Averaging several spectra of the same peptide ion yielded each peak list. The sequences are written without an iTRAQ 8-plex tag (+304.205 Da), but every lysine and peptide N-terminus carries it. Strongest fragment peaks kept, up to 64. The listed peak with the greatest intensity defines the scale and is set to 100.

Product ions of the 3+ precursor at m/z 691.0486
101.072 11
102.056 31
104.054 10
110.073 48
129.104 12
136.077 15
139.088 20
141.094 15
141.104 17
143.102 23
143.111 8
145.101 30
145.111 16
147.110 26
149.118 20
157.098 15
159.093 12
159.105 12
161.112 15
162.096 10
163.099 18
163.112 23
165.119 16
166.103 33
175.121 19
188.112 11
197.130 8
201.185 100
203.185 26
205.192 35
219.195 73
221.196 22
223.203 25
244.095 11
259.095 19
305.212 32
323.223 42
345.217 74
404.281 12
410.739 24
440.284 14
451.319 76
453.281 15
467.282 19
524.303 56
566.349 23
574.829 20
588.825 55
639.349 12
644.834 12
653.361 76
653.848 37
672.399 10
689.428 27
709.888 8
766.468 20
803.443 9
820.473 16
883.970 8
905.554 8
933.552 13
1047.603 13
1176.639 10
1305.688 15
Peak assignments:
451.319	y1
566.349	y2
766.468	y4
689.428	b3
345.217	b3++
820.473	b4
410.739	b4++
933.552	b5
467.282	b5++
1047.603	b6
524.303	b6++
1176.639	b7
588.825	b7++
1305.688	b8
709.888	b9++
672.399	b3-NH3
803.443	b4-NH3
644.834	b8-NH3++
905.554	a5
102.056	Imm-E
104.054	Imm-M
305.212	whole tag
Top candidate: RLDMLNEELSDK
Estimated confidence: 99%
Elemental formula: C74[13C]14H151N23[15N]2O29S
Bonds covered: 9 of 11
From protein: Chaperone protein ClpB (clpB, P63284)
Location: 440-451

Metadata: Origin (species): Escherichia coli. The spectra were recorded with HCD fragmentation.